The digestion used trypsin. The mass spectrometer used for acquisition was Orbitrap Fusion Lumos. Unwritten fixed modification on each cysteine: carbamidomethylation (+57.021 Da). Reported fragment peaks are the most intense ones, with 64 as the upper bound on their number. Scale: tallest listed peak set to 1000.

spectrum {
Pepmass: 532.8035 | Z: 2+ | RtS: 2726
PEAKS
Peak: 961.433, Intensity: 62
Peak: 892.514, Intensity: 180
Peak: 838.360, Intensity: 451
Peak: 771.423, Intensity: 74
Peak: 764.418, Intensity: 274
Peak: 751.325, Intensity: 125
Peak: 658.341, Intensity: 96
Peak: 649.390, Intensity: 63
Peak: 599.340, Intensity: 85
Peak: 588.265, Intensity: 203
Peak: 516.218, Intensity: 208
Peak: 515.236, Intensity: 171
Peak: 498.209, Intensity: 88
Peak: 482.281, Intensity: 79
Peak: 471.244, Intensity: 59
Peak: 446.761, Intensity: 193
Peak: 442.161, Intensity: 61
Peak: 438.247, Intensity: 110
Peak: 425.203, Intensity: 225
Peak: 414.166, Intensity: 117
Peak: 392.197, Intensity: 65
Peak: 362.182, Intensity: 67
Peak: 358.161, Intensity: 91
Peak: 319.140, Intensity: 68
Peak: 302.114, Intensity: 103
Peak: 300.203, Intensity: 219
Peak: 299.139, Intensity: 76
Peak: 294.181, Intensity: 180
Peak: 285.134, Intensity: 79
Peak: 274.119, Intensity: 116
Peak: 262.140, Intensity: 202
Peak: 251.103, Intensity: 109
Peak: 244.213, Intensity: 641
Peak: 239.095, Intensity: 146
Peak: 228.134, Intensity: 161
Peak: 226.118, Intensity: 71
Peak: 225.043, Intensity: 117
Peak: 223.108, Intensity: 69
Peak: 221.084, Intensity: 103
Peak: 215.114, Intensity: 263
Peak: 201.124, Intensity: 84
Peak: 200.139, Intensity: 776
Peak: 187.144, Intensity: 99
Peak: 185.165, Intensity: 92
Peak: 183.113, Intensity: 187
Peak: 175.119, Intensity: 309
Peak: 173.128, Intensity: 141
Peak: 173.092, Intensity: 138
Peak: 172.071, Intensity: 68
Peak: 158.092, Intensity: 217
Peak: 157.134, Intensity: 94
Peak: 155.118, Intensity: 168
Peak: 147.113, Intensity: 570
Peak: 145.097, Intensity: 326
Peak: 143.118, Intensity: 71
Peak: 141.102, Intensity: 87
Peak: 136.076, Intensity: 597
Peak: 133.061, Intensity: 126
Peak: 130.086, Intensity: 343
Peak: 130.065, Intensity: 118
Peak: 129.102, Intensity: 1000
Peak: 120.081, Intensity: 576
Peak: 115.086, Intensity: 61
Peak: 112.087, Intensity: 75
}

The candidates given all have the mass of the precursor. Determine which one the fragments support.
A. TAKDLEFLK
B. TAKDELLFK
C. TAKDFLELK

Option B. The b and y ion matches total 8 for A, 10 for B and 7 for C.

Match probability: 99%
Marked peaks:
147.113: y1
294.181: y2
649.390: y5
764.418: y6
892.514: y7
446.761: y7++
482.281: y8++
173.092: b2
658.341: b6
771.423: b7
129.102: y1-H2O
130.086: y1-NH3
438.247: y7-NH3++
145.097: a2
358.161: internal DEL
471.244: internal DELL
120.081: immonium F
Likely interfering peptide: NLSYYYDK (2+, m/z 533.25): b2 228.134, y2 262.140, y3 425.203, y4 588.265, y5 751.325, y6 838.360